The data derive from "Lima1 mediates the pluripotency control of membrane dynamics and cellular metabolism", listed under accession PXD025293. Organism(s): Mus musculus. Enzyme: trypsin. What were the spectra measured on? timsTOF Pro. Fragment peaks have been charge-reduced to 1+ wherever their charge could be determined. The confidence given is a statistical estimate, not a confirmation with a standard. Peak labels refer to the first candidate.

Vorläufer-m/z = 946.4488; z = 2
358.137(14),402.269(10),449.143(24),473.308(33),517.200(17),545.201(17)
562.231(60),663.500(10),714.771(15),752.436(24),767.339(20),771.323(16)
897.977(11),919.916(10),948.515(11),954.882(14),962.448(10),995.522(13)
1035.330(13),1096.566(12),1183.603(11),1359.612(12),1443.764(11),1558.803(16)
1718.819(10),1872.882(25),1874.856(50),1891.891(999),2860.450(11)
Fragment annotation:
1891.891 → precursor
562.231 → b5
473.308 → y5
449.143 → b4
752.436 → y8
545.201 → b5-17
995.522 → y10
1096.566 → y11
1443.764 → y14
1183.603 → y12
402.269 → y4
Ranked matches:
  SSC(+57.02)NIFSTQDHAAAAIAK (confidence 90%)
Elemental formula: C79H126N24O28S; Mass error: -3.4 ppm; Matched intensity: 81%; Backbone bonds with an ion: 8 of 17; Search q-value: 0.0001